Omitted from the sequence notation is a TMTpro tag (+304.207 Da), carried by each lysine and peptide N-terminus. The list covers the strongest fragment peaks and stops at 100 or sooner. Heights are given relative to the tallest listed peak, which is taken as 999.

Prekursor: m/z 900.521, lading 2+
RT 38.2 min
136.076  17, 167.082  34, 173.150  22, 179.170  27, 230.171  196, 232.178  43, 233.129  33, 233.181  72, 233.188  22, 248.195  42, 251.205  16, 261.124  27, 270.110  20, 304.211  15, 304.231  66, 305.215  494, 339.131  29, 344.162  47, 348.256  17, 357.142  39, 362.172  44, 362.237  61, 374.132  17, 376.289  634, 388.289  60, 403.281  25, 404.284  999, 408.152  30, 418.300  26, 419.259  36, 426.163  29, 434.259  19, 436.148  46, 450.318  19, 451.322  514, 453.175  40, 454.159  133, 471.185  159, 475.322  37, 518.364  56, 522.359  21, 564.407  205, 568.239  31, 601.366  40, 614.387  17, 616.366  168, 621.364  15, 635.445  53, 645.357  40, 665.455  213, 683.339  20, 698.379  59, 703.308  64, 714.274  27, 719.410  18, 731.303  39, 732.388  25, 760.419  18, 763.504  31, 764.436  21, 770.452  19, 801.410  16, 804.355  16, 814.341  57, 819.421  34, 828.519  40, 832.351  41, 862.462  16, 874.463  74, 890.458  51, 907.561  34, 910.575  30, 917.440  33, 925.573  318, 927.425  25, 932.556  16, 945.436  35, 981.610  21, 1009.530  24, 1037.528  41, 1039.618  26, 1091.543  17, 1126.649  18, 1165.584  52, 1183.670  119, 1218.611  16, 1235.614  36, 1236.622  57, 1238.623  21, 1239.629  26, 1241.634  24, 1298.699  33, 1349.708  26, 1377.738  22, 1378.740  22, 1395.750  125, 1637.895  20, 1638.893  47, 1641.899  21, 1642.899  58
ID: GGPESSAFQALK (very high, 99%)
Elemental formula: C68[13C]14H132N16[15N]4O24
Cleavages seen: 10 of 11
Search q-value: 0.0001
Protein: Interferon gamma inducible protein 47 (Ifi47, Q99M59)
Residues: 380-391
Organism: Mus musculus
Observed mass: 1799.027 Da
Residues the ladder does not order: P3-E4
Assignments:
305.22  tag ion
362.24  b1
419.26  b2
451.32  y1
564.41  y2
635.45  y3
645.36  b4
732.39  b5
763.50  y4
801.41  b6-H2O
819.42  b6
862.46  a7
890.46  b7
910.58  y5
981.61  y6
1009.53  a8
1037.53  b8
1165.58  b9
1218.61  b10-H2O
1236.62  b10
1349.71  b11

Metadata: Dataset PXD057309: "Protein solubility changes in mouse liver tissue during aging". The sample under study is from Mus musculus. The study examines how protein solubility changes in mouse liver with age, profiling soluble and insoluble (insolubilome) protein fractions. Liver tissue fractions from mice of different ages were TMT 18-plex labelled, pooled and fractionated, so each run holds all conditions. Sample conditions: run type: fraction series; material: liver; fraction: 48. For digestion, trypsin was used. Measured on Orbitrap Exploris 480 (HCD).